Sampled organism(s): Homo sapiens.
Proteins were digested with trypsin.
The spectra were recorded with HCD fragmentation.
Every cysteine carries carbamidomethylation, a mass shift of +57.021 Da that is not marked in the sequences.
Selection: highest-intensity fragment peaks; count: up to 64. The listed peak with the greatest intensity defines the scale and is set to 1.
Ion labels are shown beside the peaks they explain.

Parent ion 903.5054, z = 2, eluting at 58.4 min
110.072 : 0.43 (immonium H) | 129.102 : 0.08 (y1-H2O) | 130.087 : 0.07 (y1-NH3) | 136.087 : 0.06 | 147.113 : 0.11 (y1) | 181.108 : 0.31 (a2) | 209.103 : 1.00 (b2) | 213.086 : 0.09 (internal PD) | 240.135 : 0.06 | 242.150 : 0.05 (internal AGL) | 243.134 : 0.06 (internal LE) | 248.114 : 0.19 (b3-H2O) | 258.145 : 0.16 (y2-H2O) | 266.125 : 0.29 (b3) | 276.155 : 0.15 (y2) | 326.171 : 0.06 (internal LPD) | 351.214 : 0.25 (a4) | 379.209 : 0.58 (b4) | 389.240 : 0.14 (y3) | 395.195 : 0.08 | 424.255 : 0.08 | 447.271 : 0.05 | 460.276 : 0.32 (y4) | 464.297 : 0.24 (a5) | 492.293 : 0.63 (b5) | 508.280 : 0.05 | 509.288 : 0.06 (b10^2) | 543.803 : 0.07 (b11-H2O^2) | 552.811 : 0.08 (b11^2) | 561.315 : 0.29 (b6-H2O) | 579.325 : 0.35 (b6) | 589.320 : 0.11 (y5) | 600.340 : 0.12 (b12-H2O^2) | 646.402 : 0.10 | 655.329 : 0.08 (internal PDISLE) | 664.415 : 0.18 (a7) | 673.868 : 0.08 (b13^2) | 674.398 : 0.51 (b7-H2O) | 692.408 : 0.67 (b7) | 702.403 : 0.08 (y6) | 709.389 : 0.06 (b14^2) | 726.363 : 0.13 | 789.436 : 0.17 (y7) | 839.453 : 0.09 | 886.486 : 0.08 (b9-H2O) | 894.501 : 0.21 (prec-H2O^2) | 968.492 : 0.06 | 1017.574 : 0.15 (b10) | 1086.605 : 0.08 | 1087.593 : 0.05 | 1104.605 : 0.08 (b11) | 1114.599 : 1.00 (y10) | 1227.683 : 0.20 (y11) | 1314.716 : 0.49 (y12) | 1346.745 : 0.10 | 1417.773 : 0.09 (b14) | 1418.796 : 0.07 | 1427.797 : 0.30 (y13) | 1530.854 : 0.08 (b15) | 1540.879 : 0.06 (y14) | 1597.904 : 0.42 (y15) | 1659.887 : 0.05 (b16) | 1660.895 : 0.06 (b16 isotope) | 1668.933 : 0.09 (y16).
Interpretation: HAGLLSLPDISLEALQ(deam)K (confident, 99%)
PTMs: deamidation on Q16 | Molecular formula: C81H136N20O26 | Calculated monoisotopic mass: 1804.9935 Da | Explained intensity: 92% | Bond coverage: 14 of 16 | From protein: Interferon-inducible GTPase 5 (IRGC, Q6NXR0) | Location: 242-258 | Protein's organism: Homo sapiens | Precursor neutral mass: 1804.996 Da